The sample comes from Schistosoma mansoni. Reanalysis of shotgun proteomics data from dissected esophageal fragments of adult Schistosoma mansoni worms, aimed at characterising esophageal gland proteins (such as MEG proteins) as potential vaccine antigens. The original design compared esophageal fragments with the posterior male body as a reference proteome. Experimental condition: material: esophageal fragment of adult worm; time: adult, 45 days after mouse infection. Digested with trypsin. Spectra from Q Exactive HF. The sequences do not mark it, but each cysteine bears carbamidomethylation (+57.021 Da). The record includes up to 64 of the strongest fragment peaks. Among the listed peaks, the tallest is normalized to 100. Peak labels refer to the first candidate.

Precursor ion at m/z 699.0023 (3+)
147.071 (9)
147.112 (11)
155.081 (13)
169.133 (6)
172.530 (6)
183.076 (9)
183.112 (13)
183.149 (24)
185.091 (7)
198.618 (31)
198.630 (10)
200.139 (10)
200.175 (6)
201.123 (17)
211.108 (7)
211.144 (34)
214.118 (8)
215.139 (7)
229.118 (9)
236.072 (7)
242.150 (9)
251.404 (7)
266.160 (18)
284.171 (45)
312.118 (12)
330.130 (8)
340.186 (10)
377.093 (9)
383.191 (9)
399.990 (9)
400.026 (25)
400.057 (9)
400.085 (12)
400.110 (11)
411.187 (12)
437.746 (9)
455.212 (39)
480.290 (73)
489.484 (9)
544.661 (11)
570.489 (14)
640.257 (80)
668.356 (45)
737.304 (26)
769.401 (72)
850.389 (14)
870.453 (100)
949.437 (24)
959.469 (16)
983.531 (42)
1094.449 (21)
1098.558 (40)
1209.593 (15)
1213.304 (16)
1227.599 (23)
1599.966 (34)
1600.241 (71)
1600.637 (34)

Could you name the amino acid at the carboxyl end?
K (lysine).

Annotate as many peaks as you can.
y1 +K	147.11
y2 +H	284.17
y4 +PV	480.29
y6 +GM	668.36
y7 +T	769.40
y8 +T	870.45
y9 +L	983.53
y10 +D	1098.56
y11 +E	1227.60
y2-H2O	266.16
y11-H2O	1209.59
b2-NH3	183.08
b3-NH3	312.12
b4-NH3	411.19
b6-H2O	640.26
b7-H2O	737.30
b8-H2O	850.39
int(PL-CO)	183.15
int(EV-CO)	201.12
int(EV-H2O)	211.11
int(PL)	211.14
int(LT)	215.14
int(EV)	229.12
int(VDD)	330.13
int(PLE)	340.19
int(DPLE)	455.21

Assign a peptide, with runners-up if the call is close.
QAEVDDPLEDLTTGMPVHK [near certain, 99%]

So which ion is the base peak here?
Identity of m/z 870.453: y8 - the last 8 residues (TTGMPVHK), charge 1+.

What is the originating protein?
V-type proton ATPase subunit a (A0A3Q0KEU1), residues 228 to 246; the same sequence is also encoded elsewhere (other genes: 2).